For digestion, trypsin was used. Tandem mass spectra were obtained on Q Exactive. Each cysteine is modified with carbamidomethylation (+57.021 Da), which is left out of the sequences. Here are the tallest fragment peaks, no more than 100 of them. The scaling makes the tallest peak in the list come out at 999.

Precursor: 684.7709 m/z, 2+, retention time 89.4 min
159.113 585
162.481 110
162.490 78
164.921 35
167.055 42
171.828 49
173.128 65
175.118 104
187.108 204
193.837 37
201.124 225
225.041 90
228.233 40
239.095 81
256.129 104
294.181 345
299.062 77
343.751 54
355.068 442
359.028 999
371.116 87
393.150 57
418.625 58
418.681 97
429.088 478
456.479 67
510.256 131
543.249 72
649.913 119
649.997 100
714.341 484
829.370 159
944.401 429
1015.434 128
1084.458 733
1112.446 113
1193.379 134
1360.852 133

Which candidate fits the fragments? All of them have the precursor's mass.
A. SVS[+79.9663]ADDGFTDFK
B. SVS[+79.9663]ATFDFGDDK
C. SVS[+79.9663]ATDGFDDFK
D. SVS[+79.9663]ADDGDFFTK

The peptide is SVS[+79.9663]ADDGFTDFK (A). Matched b and y fragment ions: 7 for A, 3 for B, 4 for C and 5 for D.

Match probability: 0.98
Fragment matches: 1084.458 y10-H3PO4 | 159.113 a2 | 714.341 y6 | 944.401 y8 | 294.181 y2 | 187.108 b2 | 829.370 y7 | 510.256 y4 | 1015.434 y9 | 256.129 b3-H3PO4